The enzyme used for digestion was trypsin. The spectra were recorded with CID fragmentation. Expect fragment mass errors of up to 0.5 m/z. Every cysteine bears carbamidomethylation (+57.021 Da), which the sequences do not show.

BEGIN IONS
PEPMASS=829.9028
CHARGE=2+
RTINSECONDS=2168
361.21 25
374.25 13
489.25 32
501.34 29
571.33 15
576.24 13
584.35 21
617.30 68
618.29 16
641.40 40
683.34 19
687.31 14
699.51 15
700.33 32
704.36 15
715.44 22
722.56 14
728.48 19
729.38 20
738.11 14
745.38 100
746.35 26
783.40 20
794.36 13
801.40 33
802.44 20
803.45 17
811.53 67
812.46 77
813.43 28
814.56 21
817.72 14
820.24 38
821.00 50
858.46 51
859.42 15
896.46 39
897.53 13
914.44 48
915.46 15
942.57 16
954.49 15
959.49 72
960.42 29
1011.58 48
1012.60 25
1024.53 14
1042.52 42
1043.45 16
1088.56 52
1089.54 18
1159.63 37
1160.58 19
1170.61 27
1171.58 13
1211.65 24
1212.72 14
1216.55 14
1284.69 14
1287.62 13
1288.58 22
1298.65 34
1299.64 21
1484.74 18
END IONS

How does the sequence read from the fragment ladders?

A neutral mass of 1657.791 Da follows from the precursor at m/z 829.9028 with charge 2+.

y ions, from the C-terminus, starting at water plus a proton (19.018):
y(n) 361.21: +342.19 = possibly R + W (order not shown)
y(n) 489.25: +128.04 = K/Q
y(n) 617.30: +128.05 = K/Q
y(n) 745.38: +128.08 = K/Q
y(n) 858.46: +113.08 = L/I
y(n) 959.49: +101.03 = T
y(n) 1088.56: +129.07 = E
y(n) 1159.63: +71.07 = A
y(n) 1288.58: +128.95 = E
Subtracting the last y ion from MH+: 370.22 = a gap, left open

b fragments, read from the N-terminus, starting with one proton (1.007):
b(n) 571.33: +570.32 = a gap, left open
b(n) 700.33: +129.00 = E
b(n) 801.40: +101.07 = T
b(n) 914.44: +113.04 = L/I
b(n) 1042.52: +128.08 = K/Q
b(n) 1170.61: +128.09 = K/Q
b(n) 1298.65: +128.04 = K/Q
b(n) 1484.74: +186.09 = possibly W, or A + D, or E + G, or S + V (order not shown)
Whole peptide (MH+, less water) minus the last b ion: 156.05 = R

Together the steps give <370.22>EAETL(K/Q)(K/Q)(K/Q)<186.09>R, with each open stretch written as its mass. L = Leu or Ile.

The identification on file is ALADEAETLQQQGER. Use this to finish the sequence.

ALAD accounts for the 370.22 gap (calc. 370.185).
GE accounts for the 186.09 gap (calc. 186.064).
Calculated mass 1657.791 Da; observed 1657.791 Da.

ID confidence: 0.99
Ions assigned:
* 361.21 = y3
* 489.25 = y4
* 617.30 = y5
* 745.38 = y6
* 858.46 = y7
* 959.49 = y8
* 1088.56 = y9
* 1159.63 = y10
* 1288.58 = y11
* 738.11 = y13^2
* 794.36 = y14^2
* 571.33 = b6
* 700.33 = b7
* 801.40 = b8
* 914.44 = b9
* 1042.52 = b10
* 1170.61 = b11
* 1298.65 = b12
* 1484.74 = b14
* 783.40 = b8-18
* 896.46 = b9-18
* 1024.53 = b10-18
* 821.00 = prec-18^2
* 618.29 = y5 iso1
* 746.35 = y6 iso1
* 802.44 = b8 iso1
* 859.42 = y7 iso1
* 897.53 = b9-18 iso1
* 915.46 = b9 iso1
* 960.42 = y8 iso1
* 1043.45 = b10 iso1
* 1089.54 = y9 iso1
* 1160.58 = y10 iso1
* 1171.58 = b11 iso1
* 1299.64 = b12 iso1